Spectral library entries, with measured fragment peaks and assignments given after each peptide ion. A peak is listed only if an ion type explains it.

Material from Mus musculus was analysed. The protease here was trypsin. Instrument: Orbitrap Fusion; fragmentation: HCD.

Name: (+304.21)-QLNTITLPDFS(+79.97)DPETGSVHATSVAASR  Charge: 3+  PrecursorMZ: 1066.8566
(735.373,100)[y15 2+] (899.471,99)[y9] (975.582,96)[b6] (1469.741,83)[y15]
(761.448,74)[b4] (874.537,71)[b5] (1088.669,59)[b7] (660.400,48)[b3]
(957.568,48)[b6-H2O] (691.376,47)[y7] (1070.657,47)[b7-H2O] (1142.595,44)[y12]
(1007.472,43)[y20-H3PO4 2+ iso1] (433.274,43)[b1] (546.358,33)[b2] (1006.975,32)[y20-H3PO4 2+]
(2012.933,31)[y20-H3PO4] (590.327,29)[y6] (1243.640,28)[y13] (110.072,28)[imm. H]
(404.226,25)[y4] (622.327,20)[y13 2+] (1085.572,20)[y11] (175.119,19)[y1]
(503.297,19)[y5] (450.240,17)[y9 2+] (726.371,16)[y15-H2O 2+] (213.087,16)[internal PD]
Conf.: 99%

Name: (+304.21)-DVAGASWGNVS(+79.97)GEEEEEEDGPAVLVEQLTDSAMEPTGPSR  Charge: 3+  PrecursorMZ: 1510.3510
(614.327,100)[y6] (743.370,24)[y7] (718.407,23)[b5] (805.438,21)[b6]
(1032.478,19)[y10] (1248.558,18)[y12] (590.347,17)[b3] (420.242,13)[b1]
(1162.580,13)[b9] (1618.743,13)[y15] (416.226,13)[y4] (874.408,13)[y8]
(1261.642,12)[b10] (991.518,12)[b7] (647.370,11)[b4] (1361.640,10)[y13]
(1147.510,9)[y11] (519.310,9)[b2] (1830.889,9)[y17] (175.119,8)[y1]
(963.524,8)[a7] (1048.539,8)[b8] (973.509,8)[b7-H2O] (1717.820,7)[y16]
(359.202,6)[y3] (945.448,6)[y9] (268.166,6)[internal PAV] (1330.675,5)[b11-H3PO4]
(1490.698,4)[y14 iso1] (1489.693,4)[y14] (690.414,4)[a5] (597.301,4)[y6-NH3]
(399.197,4)[y4-NH3] (596.315,4)[y6-H2O]
Conf.: 99%

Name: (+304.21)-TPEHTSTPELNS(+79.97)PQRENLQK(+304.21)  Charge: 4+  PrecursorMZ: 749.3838
(632.359,100)[b3] (110.071,95)[imm. H] (385.212,80)[b4 2+] (920.007,64)[y13-H3PO4 2+]
(658.885,63)[y8 2+] (435.736,55)[b5 2+] (520.771,36)[b7-H2O 2+] (406.262,35)[b1]
(470.247,35)[b6-H2O 2+] (426.731,26)[b5-H2O 2+] (1014.547,23)[y15-H3PO4 2+ iso1] (968.991,19)[y13 2+]
(451.320,18)[y1] (529.778,15)[b7 2+] (806.959,14)[y11-H3PO4 2+] (1064.569,13)[y16-H3PO4 2+]
(1014.040,12)[y15-H3PO4 2+] (305.215,12)[intact tag] (579.380,11)[y2] (227.103,11)[internal PE]
(479.253,10)[b6 2+] (745.388,10)[prec-NH3 4+ iso1] (650.375,9)[y8-NH3 2+] (604.363,9)[a3]
(769.416,9)[b4] (745.136,9)[prec-NH3 4+] (642.825,8)[b9 2+]
Conf.: 99%

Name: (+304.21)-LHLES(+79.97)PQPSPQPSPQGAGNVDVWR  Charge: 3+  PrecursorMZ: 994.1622
(1382.683,100)[y13] (226.119,75)[internal PQ] (1198.596,67)[y11] (866.506,54)[b5-H3PO4]
(599.802,44)[y11 2+] (973.485,43)[y9] (110.071,41)[imm. H] (1091.619,41)[b7-H3PO4]
(555.358,38)[b2] (433.758,37)[b5-H3PO4 2+] (546.314,37)[b7-H3PO4 2+] (410.204,32)[internal PQPS]
(460.267,31)[y3] (1607.791,30)[y15] (668.444,27)[b3] (482.284,26)[b6-H3PO4 2+]
(595.299,24)[b7 2+] (418.299,24)[b1] (1189.592,20)[b7] (797.484,20)[b4]
(198.124,20)[internal PQ-CO] (175.119,19)[y1] (691.848,19)[y13 2+] (1285.618,18)[y12]
(305.215,17)[intact tag] (845.429,17)[y7] (804.407,13)[y15 2+]
Conf.: 99%